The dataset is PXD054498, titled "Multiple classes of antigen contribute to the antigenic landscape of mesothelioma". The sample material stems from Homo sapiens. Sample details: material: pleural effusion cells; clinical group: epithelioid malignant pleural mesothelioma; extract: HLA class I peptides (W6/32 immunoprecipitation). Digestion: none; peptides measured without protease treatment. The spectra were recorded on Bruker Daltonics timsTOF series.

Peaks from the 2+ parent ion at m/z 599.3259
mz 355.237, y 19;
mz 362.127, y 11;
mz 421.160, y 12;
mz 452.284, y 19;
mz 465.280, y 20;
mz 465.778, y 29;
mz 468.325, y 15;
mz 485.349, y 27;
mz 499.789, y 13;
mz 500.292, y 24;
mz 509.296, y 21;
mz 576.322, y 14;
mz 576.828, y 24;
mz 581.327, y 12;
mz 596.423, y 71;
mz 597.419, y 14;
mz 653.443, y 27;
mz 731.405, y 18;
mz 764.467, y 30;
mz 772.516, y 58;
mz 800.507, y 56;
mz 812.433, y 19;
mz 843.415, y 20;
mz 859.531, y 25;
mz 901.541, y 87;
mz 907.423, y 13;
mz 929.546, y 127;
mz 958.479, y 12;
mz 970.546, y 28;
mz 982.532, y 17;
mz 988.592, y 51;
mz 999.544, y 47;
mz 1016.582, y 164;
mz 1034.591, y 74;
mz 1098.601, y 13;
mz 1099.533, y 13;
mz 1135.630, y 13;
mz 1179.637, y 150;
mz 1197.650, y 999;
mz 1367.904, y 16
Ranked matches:
1) VVRLKGFESY 99%
Calculated monoisotopic mass: 1196.6554 Da
Share of listed intensity explained: 72%
Species: Homo sapiens
Measured neutral mass: 1196.637 Da
Order not shown by the fragments: none
Ion assignments: 1197.65 prec | 1016.58 b_9 | 929.55 b_8 | 596.42 b_5 | 772.52 a_7 | 800.51 b_7 | 988.59 a_9 | 999.54 y_8 | 653.44 b_6 | 500.29 b_9-NH3++ | 843.42 y_7 | 465.28 b_8++ | 355.24 b_3 | 468.33 b_4 | 597.42 b_5 isotope | 499.79 b_9-H2O++ | 1098.60 y_9